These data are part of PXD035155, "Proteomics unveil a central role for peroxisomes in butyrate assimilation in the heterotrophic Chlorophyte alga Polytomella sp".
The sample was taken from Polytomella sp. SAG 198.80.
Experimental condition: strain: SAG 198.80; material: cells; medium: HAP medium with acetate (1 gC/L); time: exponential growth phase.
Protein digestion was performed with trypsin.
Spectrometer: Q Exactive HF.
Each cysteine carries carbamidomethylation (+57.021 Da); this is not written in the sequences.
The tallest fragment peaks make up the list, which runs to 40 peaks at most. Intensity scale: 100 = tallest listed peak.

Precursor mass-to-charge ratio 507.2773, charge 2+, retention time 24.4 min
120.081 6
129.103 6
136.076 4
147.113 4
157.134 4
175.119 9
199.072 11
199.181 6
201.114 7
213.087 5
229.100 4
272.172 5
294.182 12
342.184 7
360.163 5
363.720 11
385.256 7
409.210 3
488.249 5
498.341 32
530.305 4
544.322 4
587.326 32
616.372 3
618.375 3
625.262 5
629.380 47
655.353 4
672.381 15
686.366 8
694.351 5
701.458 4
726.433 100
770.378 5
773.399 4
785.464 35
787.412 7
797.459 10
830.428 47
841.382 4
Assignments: 175.119 y1 | 272.172 y2 | 385.256 y3 | 498.341 y4 | 629.380 y5 | 726.433 y6 | 363.720 y6(2+) | 199.072 b2-H2O | 229.100 internal-PM | 342.184 internal-PMI
Peptide: DTAPMIIPR
Est. probability: 0.99
Mods: none
Elemental formula: C44H76N12O13S
Calculated mass: 1012.5376 Da
Precursor error: +2.5 ppm
Cleavages seen: 6 of 8
Protein match: Uncharacterized protein (PPAR00522_LOCUS21968, A0A7S0VWS2)
Position in protein: 363-371